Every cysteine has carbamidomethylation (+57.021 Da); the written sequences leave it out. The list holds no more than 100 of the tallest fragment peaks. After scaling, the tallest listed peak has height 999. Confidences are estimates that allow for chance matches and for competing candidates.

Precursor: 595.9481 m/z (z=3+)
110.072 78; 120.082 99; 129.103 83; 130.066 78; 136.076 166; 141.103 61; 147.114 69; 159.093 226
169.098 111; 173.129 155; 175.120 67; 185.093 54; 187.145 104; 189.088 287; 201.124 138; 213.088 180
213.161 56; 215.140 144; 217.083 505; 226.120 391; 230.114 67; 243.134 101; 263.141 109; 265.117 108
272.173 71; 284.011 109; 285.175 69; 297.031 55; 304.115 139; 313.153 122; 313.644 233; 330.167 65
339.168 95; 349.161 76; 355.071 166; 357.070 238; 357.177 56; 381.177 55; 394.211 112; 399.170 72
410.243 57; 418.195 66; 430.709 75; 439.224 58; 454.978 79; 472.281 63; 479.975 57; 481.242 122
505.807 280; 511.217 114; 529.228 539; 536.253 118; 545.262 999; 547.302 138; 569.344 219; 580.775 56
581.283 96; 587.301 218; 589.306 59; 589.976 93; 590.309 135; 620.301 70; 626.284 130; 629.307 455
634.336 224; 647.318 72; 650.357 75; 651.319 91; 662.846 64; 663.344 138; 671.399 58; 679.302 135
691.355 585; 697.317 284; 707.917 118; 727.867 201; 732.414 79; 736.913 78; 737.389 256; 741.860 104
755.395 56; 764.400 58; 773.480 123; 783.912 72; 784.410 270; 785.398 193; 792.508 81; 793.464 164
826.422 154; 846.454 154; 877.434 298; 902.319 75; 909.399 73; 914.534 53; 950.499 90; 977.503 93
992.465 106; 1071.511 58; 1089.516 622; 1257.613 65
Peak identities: 263.141 y2, 547.302 y4, 634.336 y5, 691.355 y6, 877.434 y7, 439.224 y7++, 992.465 y8, 1089.516 y9, 545.262 y9++, 580.775 y10++, 1257.613 y11, 629.307 y11++, 741.860 y13++, 217.083 b2, 304.115 b3, 529.228 b5, 626.284 b6, 697.317 b7, 909.399 b9, 430.709 y7-NH3++, 1071.511 y9-H2O, 536.253 y9-H2O++, 620.301 y11-H2O++, 511.217 b5-H2O, 679.302 b7-H2O, 189.088 a2, 141.103 internal PA-CO, 169.098 internal PA, 185.093 internal SP, 213.088 internal PD, 226.120 internal PQ, 313.153 internal SPQ, 381.177 internal PAPD, 394.211 internal PQPA, 399.170 internal PDW, 120.082 Imm-F, 159.093 Imm-W
Sequences that fit:
* SESPQPAPDWGSQRPF	near certain
Modified residues: none | Formula: C79H112N22O26 | Precursor error: +6.0 ppm | Explained intensity: 53% | Bond coverage: 11 of 15

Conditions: Species: Homo sapiens. The experiment used HCD for fragmentation.